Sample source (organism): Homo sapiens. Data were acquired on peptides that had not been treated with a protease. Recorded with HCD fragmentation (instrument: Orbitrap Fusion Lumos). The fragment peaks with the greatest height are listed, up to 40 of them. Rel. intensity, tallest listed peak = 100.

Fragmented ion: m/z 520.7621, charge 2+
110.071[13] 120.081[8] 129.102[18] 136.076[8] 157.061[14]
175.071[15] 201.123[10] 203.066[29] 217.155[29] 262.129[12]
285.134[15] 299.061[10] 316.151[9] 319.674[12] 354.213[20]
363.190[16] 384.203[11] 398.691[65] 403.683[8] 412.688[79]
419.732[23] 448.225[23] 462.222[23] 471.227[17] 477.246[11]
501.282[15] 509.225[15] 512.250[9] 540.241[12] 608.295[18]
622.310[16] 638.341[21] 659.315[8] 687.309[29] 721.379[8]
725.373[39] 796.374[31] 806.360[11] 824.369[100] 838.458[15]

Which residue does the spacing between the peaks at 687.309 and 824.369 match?
Gap of 137.060 observed, consistent with residue mass 137.059 for histidine (H).

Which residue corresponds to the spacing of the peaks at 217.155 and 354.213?
For a gap of 137.058, the match is histidine (H), with residue mass 137.059.

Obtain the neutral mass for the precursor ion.
1039.510 Da, found by subtracting 1.00728 from the m/z and multiplying the difference by 2.

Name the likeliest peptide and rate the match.
#1 SDLSHFHVV (confident, 99%)

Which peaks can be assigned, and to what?
217.155 y2 | 354.213 y3 | 501.282 y4 | 638.341 y5 | 319.674 y5^2 | 725.373 y6 | 363.190 y6^2 | 838.458 y7 | 419.732 y7^2 | 477.246 y8^2 | 203.066 b2 | 316.151 b3 | 540.241 b5 | 687.309 b6 | 824.369 b7 | 412.688 b7^2 | 462.222 b8^2 | 806.360 b7-H2O | 403.683 b7-H2O^2 | 175.071 a2 | 659.315 a6 | 796.374 a7 | 512.250 p-NH3^2 | 201.123 internal LS | 285.134 internal HF | 384.203 internal FHV | 509.225 internal SHFH | 110.071 imm(H) | 120.081 imm(F)

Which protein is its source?
Nucleolar pre-ribosomal-associated protein 1 (URB1, O60287), residues 111 to 119.